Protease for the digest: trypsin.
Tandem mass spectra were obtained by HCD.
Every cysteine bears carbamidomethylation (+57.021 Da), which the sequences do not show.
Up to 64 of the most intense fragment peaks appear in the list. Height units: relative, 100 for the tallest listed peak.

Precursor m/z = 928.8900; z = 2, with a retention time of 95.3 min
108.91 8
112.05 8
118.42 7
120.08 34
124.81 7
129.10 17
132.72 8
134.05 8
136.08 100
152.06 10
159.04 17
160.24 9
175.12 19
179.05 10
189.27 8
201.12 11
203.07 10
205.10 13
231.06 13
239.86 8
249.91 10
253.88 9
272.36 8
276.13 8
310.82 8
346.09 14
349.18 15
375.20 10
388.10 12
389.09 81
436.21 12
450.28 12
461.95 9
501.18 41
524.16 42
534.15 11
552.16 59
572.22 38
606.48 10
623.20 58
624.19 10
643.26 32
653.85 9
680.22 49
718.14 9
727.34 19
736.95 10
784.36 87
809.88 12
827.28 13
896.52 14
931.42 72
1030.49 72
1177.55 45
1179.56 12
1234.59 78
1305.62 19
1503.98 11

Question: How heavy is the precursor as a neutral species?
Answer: Multiplying (m/z − 1.00728) by 2 gives a neutral mass of 1855.765 Da.

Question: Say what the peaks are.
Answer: y1 +R (175.12), y3 +SS (349.18), y4 +S (436.21), y6 +YQ (727.34), y7 +G (784.36), y8 +F (931.42), y9 +V (1030.49), y10 +F (1177.55), y11 +G (1234.59), y12 +A (1305.62), b1 +[Carbamyl]-D (159.04), b3 +DD (389.09), b4 +Y (552.16), b5 +A (623.20), b6 +G (680.22), b7 +F (827.28), b4-H2O (534.15), a4 (524.16), int(DD-CO) (203.07), int(GF) (205.10), int(DD) (231.06), int(AGF) (276.13), int(AGFV) (375.20), imm. F (120.08), imm. Y (136.08)

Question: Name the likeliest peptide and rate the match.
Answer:
#1 [Carbamyl]-DDDYAGFVFGYQSSSR, probability 0.99

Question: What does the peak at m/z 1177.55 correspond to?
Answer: m/z 1177.55 is due to y10, that is, the last 10 residues (FVFGYQSSSR), charge 1+.

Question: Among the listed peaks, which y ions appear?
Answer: y1, y3, y4, y6, y7, y8, y9, y10, y11 and y12.

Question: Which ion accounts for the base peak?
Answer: The annotation at m/z 136.08 is imm. Y, which stands for the immonium ion of tyrosine.